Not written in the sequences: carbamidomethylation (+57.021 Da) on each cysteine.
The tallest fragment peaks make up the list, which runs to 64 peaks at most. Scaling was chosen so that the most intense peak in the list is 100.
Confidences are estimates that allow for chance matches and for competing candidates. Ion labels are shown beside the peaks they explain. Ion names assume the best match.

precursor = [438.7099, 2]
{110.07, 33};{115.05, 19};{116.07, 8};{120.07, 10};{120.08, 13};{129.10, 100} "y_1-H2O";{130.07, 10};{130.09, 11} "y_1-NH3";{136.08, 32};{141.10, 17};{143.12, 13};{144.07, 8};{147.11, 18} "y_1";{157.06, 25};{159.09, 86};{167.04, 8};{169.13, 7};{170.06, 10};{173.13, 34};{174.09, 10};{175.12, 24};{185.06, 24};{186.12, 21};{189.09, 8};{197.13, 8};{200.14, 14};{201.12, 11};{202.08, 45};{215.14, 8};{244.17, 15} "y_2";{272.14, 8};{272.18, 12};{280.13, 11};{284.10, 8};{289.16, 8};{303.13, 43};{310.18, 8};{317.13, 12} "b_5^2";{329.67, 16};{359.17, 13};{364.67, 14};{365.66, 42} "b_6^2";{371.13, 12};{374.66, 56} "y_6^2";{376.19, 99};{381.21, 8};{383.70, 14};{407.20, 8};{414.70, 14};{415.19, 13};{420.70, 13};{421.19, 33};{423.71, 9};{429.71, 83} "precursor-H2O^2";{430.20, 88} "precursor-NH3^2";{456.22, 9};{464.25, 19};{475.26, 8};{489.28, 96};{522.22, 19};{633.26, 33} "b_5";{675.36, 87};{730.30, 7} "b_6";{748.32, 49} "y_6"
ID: KPCSCPK 0.25 or SNLDGTNR 0.05 or other 0.70
The fragments do not clearly separate these candidates.

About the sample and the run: Sample from Bos taurus. Rod outer segments in LiP buffer, calmodulin titration, 5 min proteinase K or water, boiled, deoxycholate, TCEP/iodoacetamide, trypsin/Lys-C, C18 cleanup; Easy-nLC 1200 C18 120 min gradient, Orbitrap Exploris 480, 41-window DIA; pooled DDA for library. The sample: material: rod outer segment membranes. Digestion protease: trypsin. Acquired on Orbitrap Exploris 480 with HCD.